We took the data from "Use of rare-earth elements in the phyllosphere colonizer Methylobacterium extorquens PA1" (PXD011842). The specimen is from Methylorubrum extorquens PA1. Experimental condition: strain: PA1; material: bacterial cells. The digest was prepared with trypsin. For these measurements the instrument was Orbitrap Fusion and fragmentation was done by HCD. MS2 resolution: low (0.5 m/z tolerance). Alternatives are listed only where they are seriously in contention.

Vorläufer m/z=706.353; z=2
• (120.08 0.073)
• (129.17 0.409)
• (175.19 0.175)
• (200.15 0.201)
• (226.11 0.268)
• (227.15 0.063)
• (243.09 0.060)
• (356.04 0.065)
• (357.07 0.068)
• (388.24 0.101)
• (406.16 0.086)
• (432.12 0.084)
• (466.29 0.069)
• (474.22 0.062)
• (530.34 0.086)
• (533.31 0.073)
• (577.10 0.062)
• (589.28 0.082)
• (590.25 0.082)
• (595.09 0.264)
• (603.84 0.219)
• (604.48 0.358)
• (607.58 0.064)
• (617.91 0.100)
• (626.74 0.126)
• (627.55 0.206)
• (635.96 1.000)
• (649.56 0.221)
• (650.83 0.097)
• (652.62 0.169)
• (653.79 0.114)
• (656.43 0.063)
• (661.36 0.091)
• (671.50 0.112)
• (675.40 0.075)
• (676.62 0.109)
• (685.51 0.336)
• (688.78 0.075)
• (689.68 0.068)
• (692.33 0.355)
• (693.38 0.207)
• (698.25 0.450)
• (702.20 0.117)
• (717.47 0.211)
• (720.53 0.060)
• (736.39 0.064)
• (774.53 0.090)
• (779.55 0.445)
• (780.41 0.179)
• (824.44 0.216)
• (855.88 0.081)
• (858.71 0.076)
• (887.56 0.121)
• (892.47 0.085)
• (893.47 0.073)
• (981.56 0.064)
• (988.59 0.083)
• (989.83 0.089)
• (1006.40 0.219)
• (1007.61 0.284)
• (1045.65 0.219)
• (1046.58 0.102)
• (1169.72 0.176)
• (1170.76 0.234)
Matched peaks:
| m/z | ion |
|---|---|
| 175.19 | y1 |
| 226.11 | b2-NH3 |
| 243.09 | b2 |
| 388.24 | b3-H2O |
| 406.16 | b3 |
| 466.29 | y3 |
| 595.09 | y4 |
| 649.56 | y10^2+ |
| 675.40 | y5-NH3 |
| 692.33 | y5 |
| 693.38 | y5 13C |
| 698.25 | parent-NH3^2+ |
| 720.53 | b6 |
| 779.55 | y6 |
| 780.41 | y6 13C |
| 892.47 | y7 |
| 988.59 | y8-H2O |
| 1006.40 | y8 |
| 1169.72 | y9 |
Candidate sequences: {"(+43.01)-AKYNLSPEQYR": 0.80}
Measured neutral mass: 1410.691 Da